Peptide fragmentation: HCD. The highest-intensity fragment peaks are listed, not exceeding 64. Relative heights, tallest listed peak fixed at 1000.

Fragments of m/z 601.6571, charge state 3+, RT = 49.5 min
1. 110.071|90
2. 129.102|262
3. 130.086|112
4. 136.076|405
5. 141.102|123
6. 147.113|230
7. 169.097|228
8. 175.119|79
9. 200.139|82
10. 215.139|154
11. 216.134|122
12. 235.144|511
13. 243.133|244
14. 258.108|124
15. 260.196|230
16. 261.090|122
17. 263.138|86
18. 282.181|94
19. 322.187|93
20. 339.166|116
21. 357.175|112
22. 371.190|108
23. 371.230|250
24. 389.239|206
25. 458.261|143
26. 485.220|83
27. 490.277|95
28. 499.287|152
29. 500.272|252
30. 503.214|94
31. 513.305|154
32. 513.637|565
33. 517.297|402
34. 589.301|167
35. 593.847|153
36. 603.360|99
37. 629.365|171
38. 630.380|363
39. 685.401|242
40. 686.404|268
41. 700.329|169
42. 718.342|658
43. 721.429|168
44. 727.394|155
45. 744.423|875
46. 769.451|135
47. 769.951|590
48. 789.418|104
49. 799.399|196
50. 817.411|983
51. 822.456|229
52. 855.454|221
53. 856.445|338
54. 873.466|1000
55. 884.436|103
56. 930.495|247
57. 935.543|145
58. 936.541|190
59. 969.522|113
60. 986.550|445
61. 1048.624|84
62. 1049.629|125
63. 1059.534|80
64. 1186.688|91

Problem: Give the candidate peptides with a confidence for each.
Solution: SKLEMEVLENLQELK
P(correct): 99%

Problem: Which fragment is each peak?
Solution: 129.102: y_1-H2O; 130.086: y_1-NH3; 147.113: y_1; 215.139: internal LE-CO; 216.134: b_2; 243.133: internal LE; 258.108: internal QE; 260.196: y_2; 261.090: internal EM; 339.166: internal LEN-H2O; 357.175: internal LEN; 371.190: internal LQE; 371.230: y_3-H2O; 389.239: y_3; 458.261: b_4; 499.287: y_4-H2O; 500.272: y_4-NH3; 503.214: internal LEME; 517.297: y_4; 589.301: b_5; 630.380: y_5; 700.329: b_6-H2O; 718.342: b_6; 727.394: y_6-NH3; 744.423: y_6; 789.418: a_7; 799.399: b_7-H2O; 817.411: b_7; 855.454: y_7-H2O; 856.445: y_7-NH3; 873.466: y_7; 930.495: b_8; 969.522: y_8-NH3; 986.550: y_8; 1059.534: b_9

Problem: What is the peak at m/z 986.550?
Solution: The ion y_8 gives the peak at m/z 986.550; it corresponds to the last 8 residues (LENLQELK), charge 1+.